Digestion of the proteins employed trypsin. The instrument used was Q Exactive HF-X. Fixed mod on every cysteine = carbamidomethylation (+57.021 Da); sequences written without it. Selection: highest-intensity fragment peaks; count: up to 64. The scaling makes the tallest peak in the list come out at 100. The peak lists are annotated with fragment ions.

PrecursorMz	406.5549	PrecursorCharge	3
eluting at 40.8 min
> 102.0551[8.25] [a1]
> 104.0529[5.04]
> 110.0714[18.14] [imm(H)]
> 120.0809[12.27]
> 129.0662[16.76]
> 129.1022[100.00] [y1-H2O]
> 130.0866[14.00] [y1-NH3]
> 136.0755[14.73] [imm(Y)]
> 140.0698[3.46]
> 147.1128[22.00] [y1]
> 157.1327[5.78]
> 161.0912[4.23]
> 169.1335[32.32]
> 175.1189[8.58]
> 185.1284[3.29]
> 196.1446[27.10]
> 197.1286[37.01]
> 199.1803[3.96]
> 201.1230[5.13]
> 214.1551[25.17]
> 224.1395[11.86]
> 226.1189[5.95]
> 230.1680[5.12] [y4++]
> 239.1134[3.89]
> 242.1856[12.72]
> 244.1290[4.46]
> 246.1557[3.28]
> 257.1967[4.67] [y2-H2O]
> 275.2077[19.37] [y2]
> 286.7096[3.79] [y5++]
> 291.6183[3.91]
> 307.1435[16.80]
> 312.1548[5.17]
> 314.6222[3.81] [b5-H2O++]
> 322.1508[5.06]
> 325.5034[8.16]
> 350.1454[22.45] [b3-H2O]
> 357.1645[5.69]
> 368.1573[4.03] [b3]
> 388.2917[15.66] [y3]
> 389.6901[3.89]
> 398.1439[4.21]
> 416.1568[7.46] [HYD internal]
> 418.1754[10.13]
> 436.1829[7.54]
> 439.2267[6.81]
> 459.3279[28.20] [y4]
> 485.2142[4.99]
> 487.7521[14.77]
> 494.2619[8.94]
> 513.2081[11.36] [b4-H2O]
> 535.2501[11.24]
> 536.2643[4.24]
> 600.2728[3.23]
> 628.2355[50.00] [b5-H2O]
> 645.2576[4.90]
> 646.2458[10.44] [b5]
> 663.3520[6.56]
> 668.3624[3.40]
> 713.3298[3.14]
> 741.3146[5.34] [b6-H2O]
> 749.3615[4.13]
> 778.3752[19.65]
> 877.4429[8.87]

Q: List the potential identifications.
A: ETHYDIALKK
Estimated confidence: 0.99
Further peaks fit a co-eluting peptide: QIPVDKVECK [z=3] - 307.1435 y2 | 436.1829 y3 | 535.2501 y4 | 663.3520 y5 | 778.3752 y6 | 877.4429 y7